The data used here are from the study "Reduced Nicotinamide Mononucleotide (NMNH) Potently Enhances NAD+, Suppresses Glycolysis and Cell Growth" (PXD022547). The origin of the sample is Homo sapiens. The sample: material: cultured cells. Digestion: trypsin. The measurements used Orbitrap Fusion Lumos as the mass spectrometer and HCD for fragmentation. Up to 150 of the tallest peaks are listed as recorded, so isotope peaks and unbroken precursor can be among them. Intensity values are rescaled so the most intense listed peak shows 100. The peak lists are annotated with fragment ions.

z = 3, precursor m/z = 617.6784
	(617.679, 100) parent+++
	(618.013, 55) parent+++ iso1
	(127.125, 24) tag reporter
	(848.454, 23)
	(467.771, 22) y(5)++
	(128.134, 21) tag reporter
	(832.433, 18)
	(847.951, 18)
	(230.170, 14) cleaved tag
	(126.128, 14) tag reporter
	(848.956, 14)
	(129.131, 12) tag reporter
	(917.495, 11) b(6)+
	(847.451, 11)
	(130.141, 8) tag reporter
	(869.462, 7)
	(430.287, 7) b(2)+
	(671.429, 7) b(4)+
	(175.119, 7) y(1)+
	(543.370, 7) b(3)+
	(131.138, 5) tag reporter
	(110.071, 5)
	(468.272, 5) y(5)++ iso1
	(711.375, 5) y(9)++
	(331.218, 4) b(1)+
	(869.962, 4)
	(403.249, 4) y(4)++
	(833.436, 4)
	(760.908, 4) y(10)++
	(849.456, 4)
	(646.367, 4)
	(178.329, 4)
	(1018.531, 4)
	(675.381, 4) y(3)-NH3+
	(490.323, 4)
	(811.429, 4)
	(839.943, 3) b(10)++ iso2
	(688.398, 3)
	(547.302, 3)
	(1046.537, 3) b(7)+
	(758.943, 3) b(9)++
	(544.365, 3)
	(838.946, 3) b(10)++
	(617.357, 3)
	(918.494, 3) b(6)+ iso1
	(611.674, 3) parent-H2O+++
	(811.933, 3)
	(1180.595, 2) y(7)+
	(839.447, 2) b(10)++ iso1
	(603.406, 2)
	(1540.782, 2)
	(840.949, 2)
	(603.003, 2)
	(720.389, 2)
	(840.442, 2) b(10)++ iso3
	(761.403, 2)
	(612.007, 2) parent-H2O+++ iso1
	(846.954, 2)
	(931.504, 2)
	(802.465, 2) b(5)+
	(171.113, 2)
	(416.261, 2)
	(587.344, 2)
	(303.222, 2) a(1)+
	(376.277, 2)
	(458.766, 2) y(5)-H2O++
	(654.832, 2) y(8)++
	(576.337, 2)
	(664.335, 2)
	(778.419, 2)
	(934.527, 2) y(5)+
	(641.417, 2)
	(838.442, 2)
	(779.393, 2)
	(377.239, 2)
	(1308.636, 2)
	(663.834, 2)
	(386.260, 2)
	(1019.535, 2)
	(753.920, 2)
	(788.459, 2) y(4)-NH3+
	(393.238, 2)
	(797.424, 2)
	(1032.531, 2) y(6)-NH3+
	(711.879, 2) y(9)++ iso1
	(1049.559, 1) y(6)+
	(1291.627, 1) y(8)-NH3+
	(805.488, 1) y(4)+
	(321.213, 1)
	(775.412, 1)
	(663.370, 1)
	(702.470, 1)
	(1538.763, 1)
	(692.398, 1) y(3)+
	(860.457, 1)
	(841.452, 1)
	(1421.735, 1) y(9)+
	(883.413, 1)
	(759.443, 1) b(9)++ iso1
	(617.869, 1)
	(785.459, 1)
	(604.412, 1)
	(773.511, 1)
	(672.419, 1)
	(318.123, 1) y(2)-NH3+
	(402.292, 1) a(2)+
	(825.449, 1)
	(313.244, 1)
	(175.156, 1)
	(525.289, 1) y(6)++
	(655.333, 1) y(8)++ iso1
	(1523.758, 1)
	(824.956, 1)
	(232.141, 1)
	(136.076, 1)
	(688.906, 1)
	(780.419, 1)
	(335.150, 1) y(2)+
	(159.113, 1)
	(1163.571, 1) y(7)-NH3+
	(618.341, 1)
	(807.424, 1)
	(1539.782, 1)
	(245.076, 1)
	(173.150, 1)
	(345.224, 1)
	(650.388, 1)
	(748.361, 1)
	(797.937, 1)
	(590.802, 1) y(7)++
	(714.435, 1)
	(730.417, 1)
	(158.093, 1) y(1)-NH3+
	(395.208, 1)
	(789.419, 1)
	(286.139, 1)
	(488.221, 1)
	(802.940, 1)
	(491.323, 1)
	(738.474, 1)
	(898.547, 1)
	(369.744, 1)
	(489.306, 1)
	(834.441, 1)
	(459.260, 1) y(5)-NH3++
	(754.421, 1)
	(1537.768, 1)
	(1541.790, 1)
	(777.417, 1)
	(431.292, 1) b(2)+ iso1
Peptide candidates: {"(+229.16)-TVLQMDELK(+229.16)C(+57.02)R": "99%"}
Mods: a TMT 6/10/11-plex tag on the N-terminus, a TMT 6/10/11-plex tag on K9 and carbamidomethylation on C10
Formula: C73[13C]8H141N19[15N]2O23S2
Precursor mass error: -1.4 ppm
Matched intensity: 62%
Cleavages seen: 10 of 10
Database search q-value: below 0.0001
Protein match: Exosome RNA helicase MTR4 (MTREX, P42285)
Position in protein: 844-854
Species: Homo sapiens
Observed mass: 1850.013 Da
Order not shown by the fragments: none